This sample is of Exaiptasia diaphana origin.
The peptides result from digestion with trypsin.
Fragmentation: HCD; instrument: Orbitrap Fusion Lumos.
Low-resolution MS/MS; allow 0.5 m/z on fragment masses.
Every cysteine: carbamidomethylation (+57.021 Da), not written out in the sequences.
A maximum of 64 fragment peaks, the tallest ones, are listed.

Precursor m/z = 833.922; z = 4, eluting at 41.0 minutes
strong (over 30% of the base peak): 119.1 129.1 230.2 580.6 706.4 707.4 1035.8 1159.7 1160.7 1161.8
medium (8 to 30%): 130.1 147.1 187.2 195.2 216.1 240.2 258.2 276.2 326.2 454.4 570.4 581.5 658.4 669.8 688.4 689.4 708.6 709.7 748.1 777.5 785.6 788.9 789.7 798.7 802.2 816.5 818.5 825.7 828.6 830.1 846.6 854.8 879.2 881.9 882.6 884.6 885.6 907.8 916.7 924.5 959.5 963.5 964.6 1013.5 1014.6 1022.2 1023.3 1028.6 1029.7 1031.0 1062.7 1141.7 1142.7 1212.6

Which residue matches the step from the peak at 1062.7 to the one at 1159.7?
The step is 97.0; proline (P) has residue mass 97.1 and matches it.

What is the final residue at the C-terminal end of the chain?
Lysine [K].

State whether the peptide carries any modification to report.
Nope.

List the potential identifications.
TQTGANDKPTKDVTIADCGSLPVEKPFSVEK
Conf.: confident

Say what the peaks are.
y1-H2O = 129.1; y1 = 147.1; b2 = 230.2; y2-H2O = 258.2; y2 = 276.2; y10++ = 580.6; b7 or y6-H2O = 688.4; y6 = 706.4; y6 isotope = 707.4; b8 or y7-H2O = 816.5; y15++ = 846.6; b17++ = 879.2; y8 = 963.5; y8 isotope = 964.6; b20-H2O++ = 1022.2; b20++ = 1031.0; y9 = 1062.7; y10-H2O = 1141.7; y10 = 1159.7; y10 isotope = 1160.7

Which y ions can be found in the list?
y1, y2, y6, y8, y9, y10 and y15.

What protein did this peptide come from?
Peptidyl-prolyl cis-trans isomerase (A0A913XIF2), residues 168 to 198.